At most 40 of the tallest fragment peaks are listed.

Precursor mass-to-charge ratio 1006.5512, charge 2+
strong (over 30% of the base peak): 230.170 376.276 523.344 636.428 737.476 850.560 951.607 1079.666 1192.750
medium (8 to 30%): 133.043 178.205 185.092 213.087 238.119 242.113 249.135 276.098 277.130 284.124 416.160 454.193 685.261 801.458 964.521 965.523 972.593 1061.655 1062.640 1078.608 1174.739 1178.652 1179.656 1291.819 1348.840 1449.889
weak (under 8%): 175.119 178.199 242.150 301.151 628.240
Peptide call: ETAC[Carbamidomethyl]TTGVLQTLTLFK[TMT6plex]
Certainty: 99%
Next best: nothing close
Mods: carbamidomethylation on C4 and a TMT 6/10/11-plex tag on K16
Calculated monoisotopic mass: 2011.0863 Da
Explained intensity: 77%
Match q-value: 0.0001
Order taken from the database: E1-T5
Peaks accounted for: 376.28 y1; 523.34 y2; 636.43 y3; 737.48 y4; 850.56 y5; 951.61 y6; 1079.67 y7; 1192.75 y8; 1291.82 y9; 1348.84 y10; 1449.89 y11; 1061.66 y7-H2O; 1062.64 y7-NH3; 1174.74 y8-H2O; 213.09 b2-H2O; 284.12 b3-H2O; 242.15 int(LQ); 133.04 imm. C(cam); 230.17 tag ion

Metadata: Species: Mus musculus. Recorded for this sample: run type: fraction series; material: liver; genotype: Hlcs floxed; time: 24 h fasted; tmt mix: eGFP-injected control and iCre-injected Hlcs liver knockout; fraction: 10. The enzyme used for digestion was trypsin. How were the spectra acquired? On Orbitrap Fusion Lumos, using HCD.